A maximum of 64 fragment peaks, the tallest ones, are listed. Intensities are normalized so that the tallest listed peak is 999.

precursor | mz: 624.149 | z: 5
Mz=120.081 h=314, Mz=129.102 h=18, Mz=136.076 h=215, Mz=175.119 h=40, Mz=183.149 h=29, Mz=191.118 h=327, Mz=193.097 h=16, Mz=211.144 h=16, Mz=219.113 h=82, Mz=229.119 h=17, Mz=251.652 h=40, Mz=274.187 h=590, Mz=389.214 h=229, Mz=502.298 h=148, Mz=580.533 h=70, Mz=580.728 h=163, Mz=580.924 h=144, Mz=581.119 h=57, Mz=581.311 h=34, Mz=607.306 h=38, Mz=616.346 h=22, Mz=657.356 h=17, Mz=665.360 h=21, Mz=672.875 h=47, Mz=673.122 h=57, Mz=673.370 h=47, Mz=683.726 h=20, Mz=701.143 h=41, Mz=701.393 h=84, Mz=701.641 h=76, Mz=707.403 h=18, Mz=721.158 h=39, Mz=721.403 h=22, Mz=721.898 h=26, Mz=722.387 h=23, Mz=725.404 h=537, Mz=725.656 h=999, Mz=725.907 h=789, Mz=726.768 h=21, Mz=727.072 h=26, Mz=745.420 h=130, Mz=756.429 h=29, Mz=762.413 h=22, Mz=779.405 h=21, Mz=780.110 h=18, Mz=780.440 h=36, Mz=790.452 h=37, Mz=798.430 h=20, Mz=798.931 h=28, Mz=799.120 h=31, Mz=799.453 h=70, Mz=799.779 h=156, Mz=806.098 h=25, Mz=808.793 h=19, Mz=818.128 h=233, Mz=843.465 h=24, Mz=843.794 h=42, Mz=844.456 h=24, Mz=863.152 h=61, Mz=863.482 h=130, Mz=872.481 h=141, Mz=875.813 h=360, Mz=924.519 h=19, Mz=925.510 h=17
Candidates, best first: {"AFPILRDLMVDRSALDRIIAAGGYIDVR": "fairly confident, 90%"}
Modified residues: none
Explained intensity: 36%
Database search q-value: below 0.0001
Fragment annotation: 120.081 is imm(F) | 136.076 is imm(Y) | 175.119 is y1 | 191.118 is a2 | 219.113 is b2 | 251.652 is y4++ | 274.187 is y2 | 389.214 is y3 | 502.298 is y4 | 657.356 is b17+++ | 665.360 is y5 | 722.387 is y6 | 756.429 is b20+++ | 779.405 is y7 | 780.110 is b21+++ | 780.440 is b21+++ isotope | 799.120 is b22+++ | 799.453 is b22+++ isotope | 818.128 is b23+++ | 872.481 is b24+++

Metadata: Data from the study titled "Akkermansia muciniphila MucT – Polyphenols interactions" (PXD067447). Sampled organism(s): Akkermansia muciniphila ATCC BAA-835. Conditions of this sample: strain: MucT (ATCC BAA-835); material: cells; medium: basal medium; treatment: vehicle control; time: 12 h. Proteolysis was carried out with trypsin. Fragmentation was carried out by HCD, with Orbitrap Exploris 480 as the instrument.